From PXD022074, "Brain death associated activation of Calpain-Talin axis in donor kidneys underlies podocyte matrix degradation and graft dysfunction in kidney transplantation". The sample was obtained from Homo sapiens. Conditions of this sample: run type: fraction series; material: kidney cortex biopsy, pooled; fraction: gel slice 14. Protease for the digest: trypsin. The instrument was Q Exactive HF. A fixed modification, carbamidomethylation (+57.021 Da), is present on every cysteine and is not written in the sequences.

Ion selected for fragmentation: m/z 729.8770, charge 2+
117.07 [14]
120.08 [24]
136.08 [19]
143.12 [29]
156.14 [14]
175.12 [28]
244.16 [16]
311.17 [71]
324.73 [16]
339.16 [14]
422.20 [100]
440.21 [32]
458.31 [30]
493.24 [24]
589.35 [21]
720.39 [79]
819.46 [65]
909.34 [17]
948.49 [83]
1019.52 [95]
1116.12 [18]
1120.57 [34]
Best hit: (pyro)-QGGITAEVMMGILR
Reliability: near certain, 99%
Mods: cyclisation to pyroglutamate on the N-terminus
Monoisotopic mass: 1457.7371 Da
Error: +1.6 ppm
Bond coverage: 8 of 13
Source protein: Secernin-2 (SCRN2, Q96FV2)
Residues: 257-270
Protein's organism: Homo sapiens
Residues the ladder does not order: Q1-I4, G11-L13
Fragment matches:
- 175.12: y1
- 458.31: y4
- 589.35: y5
- 720.39: y6
- 819.46: y7
- 948.49: y8
- 1019.52: y9
- 1120.57: y10
- 339.16: b4
- 440.21: b5
- 422.20: b5-18
- 493.24: b6-18
- 311.17: a4